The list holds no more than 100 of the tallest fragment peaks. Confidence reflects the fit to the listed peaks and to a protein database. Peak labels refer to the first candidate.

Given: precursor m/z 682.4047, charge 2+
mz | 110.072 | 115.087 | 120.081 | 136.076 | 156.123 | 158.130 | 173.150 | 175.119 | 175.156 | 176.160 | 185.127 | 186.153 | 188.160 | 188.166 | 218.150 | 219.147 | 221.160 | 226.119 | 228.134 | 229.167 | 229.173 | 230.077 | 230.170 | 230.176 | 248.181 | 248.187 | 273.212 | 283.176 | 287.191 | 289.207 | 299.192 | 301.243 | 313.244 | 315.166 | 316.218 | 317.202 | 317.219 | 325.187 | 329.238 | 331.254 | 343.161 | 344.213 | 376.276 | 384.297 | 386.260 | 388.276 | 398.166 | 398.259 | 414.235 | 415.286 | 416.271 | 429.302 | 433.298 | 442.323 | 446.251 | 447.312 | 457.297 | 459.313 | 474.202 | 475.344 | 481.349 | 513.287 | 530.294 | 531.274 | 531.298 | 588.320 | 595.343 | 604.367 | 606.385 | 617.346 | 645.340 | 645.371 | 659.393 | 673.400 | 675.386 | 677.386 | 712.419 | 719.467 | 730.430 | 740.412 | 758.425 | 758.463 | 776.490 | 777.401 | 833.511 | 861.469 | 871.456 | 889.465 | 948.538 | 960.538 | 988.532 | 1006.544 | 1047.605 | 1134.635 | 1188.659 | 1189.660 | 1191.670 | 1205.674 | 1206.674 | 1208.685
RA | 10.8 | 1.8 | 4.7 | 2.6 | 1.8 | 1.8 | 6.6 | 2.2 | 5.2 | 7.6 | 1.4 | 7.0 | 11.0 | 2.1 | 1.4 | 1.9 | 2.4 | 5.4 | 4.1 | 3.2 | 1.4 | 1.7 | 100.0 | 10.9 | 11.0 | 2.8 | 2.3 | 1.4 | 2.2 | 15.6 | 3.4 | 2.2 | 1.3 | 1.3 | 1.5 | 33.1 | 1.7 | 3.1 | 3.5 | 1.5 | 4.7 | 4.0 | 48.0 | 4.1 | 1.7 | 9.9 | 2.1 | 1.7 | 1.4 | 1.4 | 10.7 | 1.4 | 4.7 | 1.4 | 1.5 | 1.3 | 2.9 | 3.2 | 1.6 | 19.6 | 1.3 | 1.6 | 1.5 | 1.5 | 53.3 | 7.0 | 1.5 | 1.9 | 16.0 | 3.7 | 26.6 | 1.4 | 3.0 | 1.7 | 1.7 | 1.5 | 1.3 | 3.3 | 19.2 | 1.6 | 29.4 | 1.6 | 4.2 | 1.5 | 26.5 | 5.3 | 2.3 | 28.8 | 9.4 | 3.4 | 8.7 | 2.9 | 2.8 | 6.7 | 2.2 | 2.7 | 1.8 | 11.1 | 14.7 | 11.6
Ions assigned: 376.28 -> y1 +K(tmt), 475.34 -> y2 +V, 606.39 -> y3 +M, 719.47 -> y4 +L, 776.49 -> y5 +G, 833.51 -> y6 +G, 948.54 -> y7 +D, 1047.61 -> y8 +V, 317.20 -> b1 +(tmt)-S, 416.27 -> b2 +V, 531.30 -> b3 +D, 588.32 -> b4 +G, 645.34 -> b5 +G, 758.43 -> b6 +L, 889.47 -> b7 +M, 988.53 -> b8 +V, 398.26 -> b2-H2O, 513.29 -> b3-H2O, 740.41 -> b6-H2O, 871.46 -> b7-H2O, 289.21 -> a1, 388.28 -> a2, 617.35 -> a5, 730.43 -> a6, 861.47 -> a7, 960.54 -> a8, 673.40 -> p-H2O++, 228.13 -> internal-GGL, 230.08 -> internal-DGG, 343.16 -> internal-DGGL, 230.17 -> whole tag
Best match: (tmt)-SVDGGLMVK(tmt) (very strong)
Chemical formula: C54[13C]8H108N12[15N]2O17S
Calculated mass: 1362.7947 Da
Precursor mass error: +0.1 ppm
Matched intensity: 68%
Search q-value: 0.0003
From protein: Afadin (AFDN, P55196)
Protein positions: 512-520
Observed mass: 1362.795 Da

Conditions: Sample source (organism): Homo sapiens. Conditions of this sample: run type: fraction series; material: cells; fraction: 5. Digested with trypsin. Measured on Q Exactive HF (HCD).